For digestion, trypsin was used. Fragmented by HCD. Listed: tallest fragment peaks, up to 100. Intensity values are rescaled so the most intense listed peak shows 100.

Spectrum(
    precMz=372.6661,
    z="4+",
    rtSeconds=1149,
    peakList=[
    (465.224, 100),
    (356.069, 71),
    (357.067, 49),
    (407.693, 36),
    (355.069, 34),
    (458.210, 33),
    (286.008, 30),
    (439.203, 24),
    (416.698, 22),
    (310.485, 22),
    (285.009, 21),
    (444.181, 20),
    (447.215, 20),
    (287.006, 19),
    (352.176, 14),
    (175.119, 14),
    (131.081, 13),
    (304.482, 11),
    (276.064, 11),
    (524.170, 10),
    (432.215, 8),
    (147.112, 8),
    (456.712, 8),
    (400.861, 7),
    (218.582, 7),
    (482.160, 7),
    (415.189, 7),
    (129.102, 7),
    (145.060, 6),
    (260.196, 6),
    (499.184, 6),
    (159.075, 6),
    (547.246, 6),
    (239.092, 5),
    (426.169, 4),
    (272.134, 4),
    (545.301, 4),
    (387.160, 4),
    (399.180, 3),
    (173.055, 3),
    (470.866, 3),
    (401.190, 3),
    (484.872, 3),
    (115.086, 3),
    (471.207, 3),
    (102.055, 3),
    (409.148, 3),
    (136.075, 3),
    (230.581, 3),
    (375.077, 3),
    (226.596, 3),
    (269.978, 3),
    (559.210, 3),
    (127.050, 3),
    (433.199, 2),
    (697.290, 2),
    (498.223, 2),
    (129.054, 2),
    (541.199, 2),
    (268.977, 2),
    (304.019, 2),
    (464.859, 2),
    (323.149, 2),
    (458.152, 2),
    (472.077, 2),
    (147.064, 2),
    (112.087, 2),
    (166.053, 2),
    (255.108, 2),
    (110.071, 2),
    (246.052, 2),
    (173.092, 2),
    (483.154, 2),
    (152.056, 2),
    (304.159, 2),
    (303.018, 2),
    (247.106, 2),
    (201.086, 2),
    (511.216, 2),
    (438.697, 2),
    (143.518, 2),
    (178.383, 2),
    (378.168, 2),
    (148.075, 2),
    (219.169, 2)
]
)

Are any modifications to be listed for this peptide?
No, none to report.

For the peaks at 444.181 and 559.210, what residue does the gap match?
The interval measures 115.029 and matches aspartate (D), residue mass 115.027.

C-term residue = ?
That is arginine (R).

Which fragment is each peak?
ion	m/z
imm. E	102.055
imm. R-17	112.087
a2	145.060
b2	173.055
y1	175.119
int DR	272.134
y2	304.159
y7(3+)	310.485
y5(2+)	352.176
int DRD	387.160
y9(3+)	400.861
y6-18(2+)	407.693
y3-17	415.189
y6(2+)	416.698
b4-18	426.169
y3	432.215
y10(3+)	439.203
b4	444.181
y7-17(2+)	456.712
y11(3+)	458.210
y7(2+)	465.224
b8(2+)	471.207
b5-18	541.199
y4	547.246
b5	559.210

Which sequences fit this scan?
DGDRDPERDQER, firm, 99%